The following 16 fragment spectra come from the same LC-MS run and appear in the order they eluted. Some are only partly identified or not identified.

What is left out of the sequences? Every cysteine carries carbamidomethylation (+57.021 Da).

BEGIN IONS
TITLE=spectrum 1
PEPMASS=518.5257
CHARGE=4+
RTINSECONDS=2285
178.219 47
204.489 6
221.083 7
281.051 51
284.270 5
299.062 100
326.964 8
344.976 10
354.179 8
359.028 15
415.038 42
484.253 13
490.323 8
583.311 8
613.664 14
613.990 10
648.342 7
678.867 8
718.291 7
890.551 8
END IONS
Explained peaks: none made
Putative peptide: unidentified

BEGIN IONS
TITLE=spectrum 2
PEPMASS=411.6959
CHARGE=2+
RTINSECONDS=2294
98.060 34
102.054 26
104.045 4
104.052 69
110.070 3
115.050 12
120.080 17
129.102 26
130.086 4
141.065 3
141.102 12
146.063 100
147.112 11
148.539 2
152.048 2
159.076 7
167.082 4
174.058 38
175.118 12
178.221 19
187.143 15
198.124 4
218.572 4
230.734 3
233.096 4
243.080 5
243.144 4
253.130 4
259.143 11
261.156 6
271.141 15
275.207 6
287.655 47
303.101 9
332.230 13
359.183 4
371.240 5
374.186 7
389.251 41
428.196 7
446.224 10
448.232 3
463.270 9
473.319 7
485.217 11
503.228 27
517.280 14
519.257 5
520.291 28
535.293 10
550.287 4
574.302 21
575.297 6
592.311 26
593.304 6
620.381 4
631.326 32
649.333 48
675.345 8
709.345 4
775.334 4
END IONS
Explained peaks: none made
Putative peptide: no peptide assigned

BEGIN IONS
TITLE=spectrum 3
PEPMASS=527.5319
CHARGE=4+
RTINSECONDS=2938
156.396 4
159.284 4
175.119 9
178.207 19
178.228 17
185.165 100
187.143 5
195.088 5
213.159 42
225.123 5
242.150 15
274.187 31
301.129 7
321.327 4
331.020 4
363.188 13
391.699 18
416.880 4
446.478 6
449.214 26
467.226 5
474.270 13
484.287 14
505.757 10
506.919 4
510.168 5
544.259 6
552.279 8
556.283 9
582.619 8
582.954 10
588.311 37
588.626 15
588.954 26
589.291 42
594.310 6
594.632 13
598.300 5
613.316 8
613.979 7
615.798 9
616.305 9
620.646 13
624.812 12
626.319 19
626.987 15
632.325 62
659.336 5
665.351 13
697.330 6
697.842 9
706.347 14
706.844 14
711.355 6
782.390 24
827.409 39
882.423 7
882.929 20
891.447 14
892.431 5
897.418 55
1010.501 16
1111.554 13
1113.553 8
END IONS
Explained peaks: none made
Putative peptide: no peptide assigned

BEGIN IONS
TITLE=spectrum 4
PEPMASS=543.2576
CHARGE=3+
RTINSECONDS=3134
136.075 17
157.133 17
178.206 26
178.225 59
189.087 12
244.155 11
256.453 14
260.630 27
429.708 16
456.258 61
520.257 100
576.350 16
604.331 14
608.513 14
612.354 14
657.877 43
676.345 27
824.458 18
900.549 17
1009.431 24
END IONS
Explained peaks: 520.26 [y4] | 260.63 [y4++] | 676.35 [y6] | 1009.43 [b9] | 456.26 [y4-CH4SO] | 189.09 [a2]
Putative peptide: SEGK(+114.04)SMFAGVPTM(+15.99)R (about even)

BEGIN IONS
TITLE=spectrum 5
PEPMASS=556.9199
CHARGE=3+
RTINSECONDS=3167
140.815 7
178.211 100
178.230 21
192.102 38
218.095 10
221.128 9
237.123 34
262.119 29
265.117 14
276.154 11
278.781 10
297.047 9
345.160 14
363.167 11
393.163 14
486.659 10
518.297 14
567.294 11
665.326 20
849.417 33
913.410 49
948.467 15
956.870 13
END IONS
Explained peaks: 276.15 [y2] | 665.33 [y4] | 913.41 [y6] | 265.12 [b2] | 237.12 [a2] | 345.16 [internal NMV] | 363.17 [internal TFN]
Putative peptide: YTFNMVTM(+15.99)M(+15.99)K(+114.04)EK (highly likely)

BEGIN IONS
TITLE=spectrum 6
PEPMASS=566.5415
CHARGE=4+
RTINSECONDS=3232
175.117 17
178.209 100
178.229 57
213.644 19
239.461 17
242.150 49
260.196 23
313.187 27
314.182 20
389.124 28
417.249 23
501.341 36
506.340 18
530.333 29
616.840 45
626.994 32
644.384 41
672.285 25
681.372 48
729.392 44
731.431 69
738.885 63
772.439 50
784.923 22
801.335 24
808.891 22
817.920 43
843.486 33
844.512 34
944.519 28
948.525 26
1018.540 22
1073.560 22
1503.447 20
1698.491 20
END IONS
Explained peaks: 260.20 [y2] | 501.34 [y4] | 731.43 [y6] | 844.51 [y7] | 681.37 [y11++] | 672.29 [b5] | 801.34 [b6]
Putative peptide: EREEQETTSSK(+114.04)ITELQLK (highly likely)

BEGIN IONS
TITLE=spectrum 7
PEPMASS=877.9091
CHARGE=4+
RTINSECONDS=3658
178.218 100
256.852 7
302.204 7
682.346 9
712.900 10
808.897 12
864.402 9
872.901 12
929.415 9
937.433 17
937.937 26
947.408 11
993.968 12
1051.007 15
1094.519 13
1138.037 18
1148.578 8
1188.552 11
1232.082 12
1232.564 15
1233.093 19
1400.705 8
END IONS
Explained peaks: 872.90 [y14++] | 937.43 [y15++] | 993.97 [y16++] | 1051.01 [y17++] | 1094.52 [y18++] | 1138.04 [y19++] | 1188.55 [y20++] | 1232.08 [y21++] | 947.41 [b9] | 864.40 [y14-NH3++] | 937.94 [y15++ iso1]
Putative peptide: STNQQTATDVSTSSNIEESVNHM(+15.99)DGESLK(+114.04)LR (highly likely)

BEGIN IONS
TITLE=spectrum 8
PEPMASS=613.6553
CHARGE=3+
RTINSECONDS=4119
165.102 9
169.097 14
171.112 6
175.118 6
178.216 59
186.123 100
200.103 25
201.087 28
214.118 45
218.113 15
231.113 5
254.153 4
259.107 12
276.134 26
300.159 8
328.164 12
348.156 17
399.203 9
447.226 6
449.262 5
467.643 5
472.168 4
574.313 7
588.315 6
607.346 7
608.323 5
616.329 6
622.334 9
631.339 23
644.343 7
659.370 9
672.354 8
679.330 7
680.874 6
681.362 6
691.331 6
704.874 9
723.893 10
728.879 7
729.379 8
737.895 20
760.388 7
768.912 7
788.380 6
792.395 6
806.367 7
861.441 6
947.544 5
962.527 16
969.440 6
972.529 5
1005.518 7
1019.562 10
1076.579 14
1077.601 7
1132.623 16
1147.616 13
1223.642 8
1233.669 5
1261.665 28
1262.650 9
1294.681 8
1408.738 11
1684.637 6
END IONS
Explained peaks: 218.11 [y2] | 214.12 [b2] | 328.16 [b3] | 399.20 [b4] | 1005.52 [b9] | 588.32 [b11++] | 737.90 [b14++] | 200.10 [y2-H2O] | 201.09 [y2-NH3] | 348.16 [y3-NH3] | 760.39 [y7-NH3] | 608.32 [b12-NH3++] | 728.88 [b14-H2O++] | 729.38 [b14-NH3++] | 186.12 [a2] | 447.23 [internal GLEF]
Putative peptide: NVNAGGHK(+114.04)LGLGLEFQA (highly likely)

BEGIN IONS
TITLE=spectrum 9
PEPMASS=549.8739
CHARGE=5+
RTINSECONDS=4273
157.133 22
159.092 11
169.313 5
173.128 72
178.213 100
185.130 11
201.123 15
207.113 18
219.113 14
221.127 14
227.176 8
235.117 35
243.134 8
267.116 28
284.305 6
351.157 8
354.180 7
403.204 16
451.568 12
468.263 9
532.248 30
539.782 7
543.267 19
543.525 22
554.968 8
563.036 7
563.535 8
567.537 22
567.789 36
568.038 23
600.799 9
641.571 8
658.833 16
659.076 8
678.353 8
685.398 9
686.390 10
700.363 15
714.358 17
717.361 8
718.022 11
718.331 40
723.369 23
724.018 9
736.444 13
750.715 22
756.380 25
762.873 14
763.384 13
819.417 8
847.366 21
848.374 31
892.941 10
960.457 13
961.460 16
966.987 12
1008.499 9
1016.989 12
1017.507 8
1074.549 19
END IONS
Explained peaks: 736.44 [y5] | 451.57 [y10+++] | 762.87 [y12++] | 819.42 [y13++] | 892.94 [y14++] | 1016.99 [y16++] | 678.35 [y16+++] | 724.02 [y17+++] | 756.38 [y18+++] | 185.13 [b2] | 961.46 [b8] | 1008.50 [y16-NH3++] | 157.13 [a2]
Putative peptide: LAYMPHTFFIGDHANM(+15.99)FPHLK(+114.04)K (more likely than not) / LAYMPHTFFIGDHANM(+15.99)FPHLKK(+114.04) (less likely)
Too few site-determining ions to place the modification firmly.

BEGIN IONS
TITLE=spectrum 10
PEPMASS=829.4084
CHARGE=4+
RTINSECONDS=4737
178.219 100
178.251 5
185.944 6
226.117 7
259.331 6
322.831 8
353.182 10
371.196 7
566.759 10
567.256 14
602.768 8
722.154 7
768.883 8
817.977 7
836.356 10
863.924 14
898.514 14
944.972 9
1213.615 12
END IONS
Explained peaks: none made
Putative peptide: none found

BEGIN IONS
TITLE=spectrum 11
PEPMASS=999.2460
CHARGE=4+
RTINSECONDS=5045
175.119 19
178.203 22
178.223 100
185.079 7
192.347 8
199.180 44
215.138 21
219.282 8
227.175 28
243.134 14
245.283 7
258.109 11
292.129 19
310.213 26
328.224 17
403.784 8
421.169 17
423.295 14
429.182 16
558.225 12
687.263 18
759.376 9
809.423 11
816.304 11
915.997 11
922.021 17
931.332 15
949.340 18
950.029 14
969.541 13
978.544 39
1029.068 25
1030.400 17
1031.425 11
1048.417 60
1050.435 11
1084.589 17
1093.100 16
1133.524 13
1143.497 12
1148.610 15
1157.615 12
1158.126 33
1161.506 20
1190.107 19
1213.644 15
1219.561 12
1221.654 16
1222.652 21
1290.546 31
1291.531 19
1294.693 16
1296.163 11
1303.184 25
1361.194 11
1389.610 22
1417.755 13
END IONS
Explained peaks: none made
Putative peptide: no confident match

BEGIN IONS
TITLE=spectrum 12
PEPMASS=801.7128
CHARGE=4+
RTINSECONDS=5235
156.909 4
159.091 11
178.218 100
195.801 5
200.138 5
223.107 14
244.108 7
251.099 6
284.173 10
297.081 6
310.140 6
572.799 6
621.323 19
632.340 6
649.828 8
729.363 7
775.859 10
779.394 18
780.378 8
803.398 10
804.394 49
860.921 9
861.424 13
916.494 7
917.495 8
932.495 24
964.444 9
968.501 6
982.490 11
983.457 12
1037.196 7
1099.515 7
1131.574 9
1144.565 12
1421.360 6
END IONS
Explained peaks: none made
Putative peptide: not identified

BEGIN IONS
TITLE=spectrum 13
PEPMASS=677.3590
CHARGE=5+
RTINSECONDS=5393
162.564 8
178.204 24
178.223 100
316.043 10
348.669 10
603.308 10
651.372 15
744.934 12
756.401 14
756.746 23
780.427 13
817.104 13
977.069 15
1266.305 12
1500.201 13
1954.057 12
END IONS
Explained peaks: none made
Putative peptide: no reliable match

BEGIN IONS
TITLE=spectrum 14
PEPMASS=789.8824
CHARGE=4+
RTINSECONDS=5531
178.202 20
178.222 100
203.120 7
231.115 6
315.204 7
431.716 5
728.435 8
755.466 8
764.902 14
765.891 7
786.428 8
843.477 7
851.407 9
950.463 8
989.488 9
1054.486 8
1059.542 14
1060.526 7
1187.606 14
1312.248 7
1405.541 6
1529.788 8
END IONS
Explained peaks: 728.44 [y5] | 843.48 [y6] | 1059.54 [y8] | 1187.61 [y9] | 764.90 [y12++] | 1054.49 [y17++] | 231.12 [b2] | 851.41 [b8] | 950.46 [b9] | 203.12 [a2]
Putative peptide: VMYVEGTAVVMGFEDPMLQTDDTPIK(+114.04)R (highly likely)

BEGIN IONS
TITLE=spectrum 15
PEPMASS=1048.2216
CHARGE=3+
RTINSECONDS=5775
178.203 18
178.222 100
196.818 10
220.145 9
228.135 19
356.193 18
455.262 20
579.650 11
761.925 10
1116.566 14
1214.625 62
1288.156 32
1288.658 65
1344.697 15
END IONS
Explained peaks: 1116.57 [y18++] | 1214.63 [y20++] | 1288.16 [y21++] | 1344.70 [y22++] | 228.14 [b2] | 356.19 [b3] | 455.26 [b4] | 1288.66 [y21++ iso1]
Putative peptide: LNQVIFPVSYNDK(+114.04)FYKDVLEVGELAK (less likely) / LNQVIFPVSYNDKFYK(+114.04)DVLEVGELAK (less likely) / LNQVIFPVSYNDKFYKDVLEVGELAK(+114.04) (less likely)
Too few site-determining ions to place the modification firmly.

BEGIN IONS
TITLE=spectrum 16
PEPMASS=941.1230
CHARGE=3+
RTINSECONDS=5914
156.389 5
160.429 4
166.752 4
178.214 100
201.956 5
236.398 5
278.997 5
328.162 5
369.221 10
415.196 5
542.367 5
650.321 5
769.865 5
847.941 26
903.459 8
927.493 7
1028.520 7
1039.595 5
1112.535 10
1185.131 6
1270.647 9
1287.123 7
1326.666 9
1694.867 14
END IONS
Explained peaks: none made
Putative peptide: no peptide assigned

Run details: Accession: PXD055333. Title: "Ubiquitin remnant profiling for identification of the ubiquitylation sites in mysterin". The origin of the sample is Homo sapiens. Sample conditions: strain: HEK293T; material: cells; genotype: mysterin RING finger and ATPase mutant (H4014N/K2426A/K2775A) overexpression; extract: K-ε-GG ubiquitin remnant peptide enrichment. Cleaved with trypsin. The instrument in this experiment was Orbitrap Fusion Lumos; ions were fragmented by HCD.